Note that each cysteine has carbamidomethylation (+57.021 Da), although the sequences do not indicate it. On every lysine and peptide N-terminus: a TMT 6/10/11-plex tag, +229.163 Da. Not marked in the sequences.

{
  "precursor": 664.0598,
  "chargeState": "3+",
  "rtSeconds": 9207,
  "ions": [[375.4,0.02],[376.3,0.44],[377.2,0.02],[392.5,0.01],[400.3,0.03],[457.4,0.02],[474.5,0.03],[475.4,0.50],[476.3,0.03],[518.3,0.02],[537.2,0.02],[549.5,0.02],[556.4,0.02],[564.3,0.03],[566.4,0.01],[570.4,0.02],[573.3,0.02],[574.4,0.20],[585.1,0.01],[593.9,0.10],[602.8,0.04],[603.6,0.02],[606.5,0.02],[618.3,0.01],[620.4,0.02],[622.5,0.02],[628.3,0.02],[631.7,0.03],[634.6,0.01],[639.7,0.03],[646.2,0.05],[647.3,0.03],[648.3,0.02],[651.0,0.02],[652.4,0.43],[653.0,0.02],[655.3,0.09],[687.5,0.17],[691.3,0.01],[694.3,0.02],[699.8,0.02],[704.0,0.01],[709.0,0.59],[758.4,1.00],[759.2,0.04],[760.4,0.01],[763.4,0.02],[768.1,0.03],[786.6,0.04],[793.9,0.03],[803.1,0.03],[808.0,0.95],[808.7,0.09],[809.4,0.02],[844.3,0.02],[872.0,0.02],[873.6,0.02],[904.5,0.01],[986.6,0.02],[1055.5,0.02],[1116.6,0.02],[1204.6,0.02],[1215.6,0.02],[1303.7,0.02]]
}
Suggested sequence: GIPLDSSSSMVIVVK, very strong
Monoisotopic mass: 1989.1586 Da | Precursor mass error: -0.5 ppm | Matched intensity: 80% | Cleavages seen: 7 of 14 | From protein: Myoferlin (Myof, B9EK95) | Species: Mus musculus
Marked peaks: 376.3 [y1], 475.4 [y2], 574.4 [y3], 687.5 [y4], 786.6 [y5], 400.3 [b2], 986.6 [b8], 1204.6 [b10], 602.8 [b10++], 1303.7 [b11], 652.4 [b11++], 709.0 [b12++], 758.4 [b13++], 808.0 [b14++], 593.9 [b10-H2O++], 377.2 [y1 isotope], 476.3 [y2 isotope]

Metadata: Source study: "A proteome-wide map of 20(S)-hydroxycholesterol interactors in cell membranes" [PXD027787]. The sample originates from Mus musculus. Recorded for this sample: strain: NIH3T3; material: cell lysate; extract: biotinylated 20(S)-hydroxycholesterol probe pulldown; method: TMT6plex labelling, real-time search. Cleavage enzyme: trypsin. MS2 fragmentation method: CID. Expect fragment mass errors of up to 0.5 m/z.